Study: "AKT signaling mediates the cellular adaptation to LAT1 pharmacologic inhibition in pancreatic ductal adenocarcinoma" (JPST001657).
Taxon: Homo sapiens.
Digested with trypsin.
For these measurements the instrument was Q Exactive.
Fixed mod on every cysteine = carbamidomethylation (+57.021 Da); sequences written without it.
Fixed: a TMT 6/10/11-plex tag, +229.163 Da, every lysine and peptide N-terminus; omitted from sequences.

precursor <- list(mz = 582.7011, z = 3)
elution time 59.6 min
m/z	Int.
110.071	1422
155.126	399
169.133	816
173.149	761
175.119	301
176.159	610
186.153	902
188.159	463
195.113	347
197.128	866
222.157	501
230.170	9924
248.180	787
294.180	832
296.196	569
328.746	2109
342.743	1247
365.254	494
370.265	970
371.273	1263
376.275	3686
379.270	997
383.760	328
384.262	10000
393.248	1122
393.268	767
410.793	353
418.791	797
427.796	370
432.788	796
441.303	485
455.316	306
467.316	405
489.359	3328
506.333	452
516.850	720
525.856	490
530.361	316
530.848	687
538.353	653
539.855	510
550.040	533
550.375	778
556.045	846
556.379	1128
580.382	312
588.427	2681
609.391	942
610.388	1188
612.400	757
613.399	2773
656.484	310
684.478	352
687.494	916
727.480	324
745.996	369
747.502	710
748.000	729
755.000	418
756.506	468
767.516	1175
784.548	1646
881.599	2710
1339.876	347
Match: PKT[+79.9663]PPVVIK
Probability: 0.99
PTMs: phosphorylation on T3
Explained intensity: 62%
Bonds covered: 7 of 8
Taxon: Homo sapiens
Precursor neutral mass: 1745.081 Da
Peak identities: 169.133 = int(PV-28), 195.113 = int(PP), 197.128 = int(PV), 230.170 = whole tag, 294.180 = int(PPV), 296.196 = int(PVV), 342.743 = b(2)(2+), 376.275 = y(1), 384.262 = b(3)-98(2+), 393.248 = int(PPVV), 432.788 = b(4)-98(2+), 441.303 = y(6)(2+), 489.359 = y(2), 506.333 = int(PPVVI), 530.848 = b(6)-98(2+), 550.040 = p-98(3+), 550.375 = p-98(3+) M+1, 580.382 = b(7)-98(2+), 588.427 = y(3), 656.484 = a(2), 684.478 = b(2), 687.494 = y(4), 767.516 = b(3)-98, 784.548 = y(5), 881.599 = y(6)